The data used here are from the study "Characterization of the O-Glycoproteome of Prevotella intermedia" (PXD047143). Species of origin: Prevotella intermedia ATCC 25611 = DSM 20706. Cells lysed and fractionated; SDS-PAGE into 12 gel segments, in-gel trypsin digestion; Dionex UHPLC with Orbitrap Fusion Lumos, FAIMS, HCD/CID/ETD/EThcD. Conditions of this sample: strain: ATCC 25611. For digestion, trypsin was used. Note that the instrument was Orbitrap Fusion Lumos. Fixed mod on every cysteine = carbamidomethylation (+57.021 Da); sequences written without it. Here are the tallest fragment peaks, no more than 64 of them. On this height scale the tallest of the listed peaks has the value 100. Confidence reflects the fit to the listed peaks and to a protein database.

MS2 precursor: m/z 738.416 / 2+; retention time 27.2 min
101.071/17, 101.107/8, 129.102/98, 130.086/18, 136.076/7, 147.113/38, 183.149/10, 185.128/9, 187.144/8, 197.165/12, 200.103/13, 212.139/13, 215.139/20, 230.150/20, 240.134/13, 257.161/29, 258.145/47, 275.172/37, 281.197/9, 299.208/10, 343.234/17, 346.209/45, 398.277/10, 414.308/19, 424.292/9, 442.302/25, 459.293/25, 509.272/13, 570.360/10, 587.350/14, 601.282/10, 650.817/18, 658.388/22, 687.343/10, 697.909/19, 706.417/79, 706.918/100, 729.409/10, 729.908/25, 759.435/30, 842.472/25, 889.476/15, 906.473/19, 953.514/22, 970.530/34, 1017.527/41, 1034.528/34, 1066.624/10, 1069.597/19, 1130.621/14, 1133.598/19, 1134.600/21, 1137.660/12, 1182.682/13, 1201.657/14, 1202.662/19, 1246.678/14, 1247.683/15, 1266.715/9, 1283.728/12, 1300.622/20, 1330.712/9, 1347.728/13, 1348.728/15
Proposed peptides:
1. KTLVQM[+15.9949]TAQLAQK (confident, 99%)
Theoretical neutral mass: 1474.8177 Da | Explained intensity: 84% | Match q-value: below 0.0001 | Measured neutral mass: 1474.817 Da | Order not shown by the fragments: none
Fragment assignments:
706.918: precursor-CH4SO++ M+1
129.102: y1-H2O
706.417: precursor-CH4SO++
258.145: y2-NH3
346.209: y3
147.113: y1
275.172: y2
1034.528: y9
970.530: y9-CH4SO
759.435: y7
257.161: y2-H2O
459.293: y4
442.302: b4
842.472: y8-CH4SO
729.908: precursor-NH3++
658.388: y6
1134.600: y10 M+1
230.150: b2
215.139: TL internal
1069.597: y10-CH4SO
1133.598: y10
414.308: a4
1202.662: b11 M+1
906.473: y8
130.086: y1-NH3
343.234: b3
101.071: imm Q
1247.683: y11 M+1
1348.728: y12 M+1
889.476: b8
1201.657: b11
1130.621: b10
587.350: y5
1246.678: y11
200.103: AQ internal
212.139: b2-H2O
1182.682: y11-CH4SO
1347.728: y12
509.272: b9++
1283.728: y12-CH4SO
1137.660: b11-CH4SO
570.360: b5
729.409: precursor-H2O++
1066.624: b10-CH4SO
1330.712: y12-NH3
424.292: b4-H2O
185.128: LA internal
101.107: a1
187.144: TL-CO internal